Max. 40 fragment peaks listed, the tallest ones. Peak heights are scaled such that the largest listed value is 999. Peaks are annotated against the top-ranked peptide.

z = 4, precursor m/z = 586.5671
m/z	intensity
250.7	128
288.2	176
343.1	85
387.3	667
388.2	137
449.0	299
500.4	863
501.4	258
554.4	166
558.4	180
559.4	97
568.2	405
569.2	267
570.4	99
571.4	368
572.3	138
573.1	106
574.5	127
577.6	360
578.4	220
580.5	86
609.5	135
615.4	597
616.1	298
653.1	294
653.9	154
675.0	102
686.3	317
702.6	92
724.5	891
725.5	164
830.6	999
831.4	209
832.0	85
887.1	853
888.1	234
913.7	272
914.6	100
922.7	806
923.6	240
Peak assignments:
* 288.2 = y2 +LR
* 387.3 = y3 +V
* 500.4 = y4 +L
* 250.7 = y4++
* 571.4 = y5 +A
* 449.0 = y8++ +PDL
* 675.0 = b12++
* 724.5 = b13++ +V
* 830.6 = b15++ +PD
* 887.1 = b16++ +L
* 922.7 = b17++ +A
* 615.4 = b17+++
* 653.1 = b18+++ +L
* 686.3 = b19+++ +V
* 913.7 = b17-H2O++
* 554.4 = y5-NH3 or b15+++
* 388.2 = y3 13C
* 501.4 = y4 13C
* 572.3 = y5 13C
Potential peptides: {"AIVHTLQAC(+57.02)HGC(+57.02)VPDLALVLR": 0.90}
Error: +1.8 ppm | Share of listed intensity explained: 69% | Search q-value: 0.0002 | Neutral mass: 2342.239 Da | Cleavage: one end was not made by the enzyme | Order not fixed by the main ion series: A1-C12, P14-D15, L20-R21

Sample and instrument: Experimental condition: run type: standard; material: synthetic tryptic peptide pool. The measurements used Orbitrap Fusion ETD as the mass spectrometer and CID for fragmentation. MS2 resolution: low (0.5 m/z tolerance). The peptides are synthetic standards.